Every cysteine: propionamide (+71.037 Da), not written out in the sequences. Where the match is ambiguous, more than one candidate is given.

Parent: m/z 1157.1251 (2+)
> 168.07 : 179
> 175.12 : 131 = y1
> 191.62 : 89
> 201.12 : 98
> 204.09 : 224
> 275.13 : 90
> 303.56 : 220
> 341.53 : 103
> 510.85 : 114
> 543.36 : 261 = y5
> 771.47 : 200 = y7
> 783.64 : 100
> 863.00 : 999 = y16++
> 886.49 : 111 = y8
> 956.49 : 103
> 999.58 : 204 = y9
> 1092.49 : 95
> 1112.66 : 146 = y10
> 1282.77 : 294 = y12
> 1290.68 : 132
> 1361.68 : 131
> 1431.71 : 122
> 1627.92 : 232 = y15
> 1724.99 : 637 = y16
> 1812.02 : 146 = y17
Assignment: ASGGTQSPPTFGLLLDIDGVLVR, probability 90%
Modifications: none | Calculated monoisotopic mass: 2312.2376 Da | Intensity explained: 65% | Neutral mass: 2312.236 Da

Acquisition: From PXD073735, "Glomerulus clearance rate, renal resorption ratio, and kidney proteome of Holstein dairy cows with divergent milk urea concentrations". The sample derives from Bos taurus. Conditions of this sample: strain: German Holstein; material: kidney cortex and medulla; medium: total mixed ration, 15% crude protein. The sample was digested using trypsin. MS used: Q Exactive HF.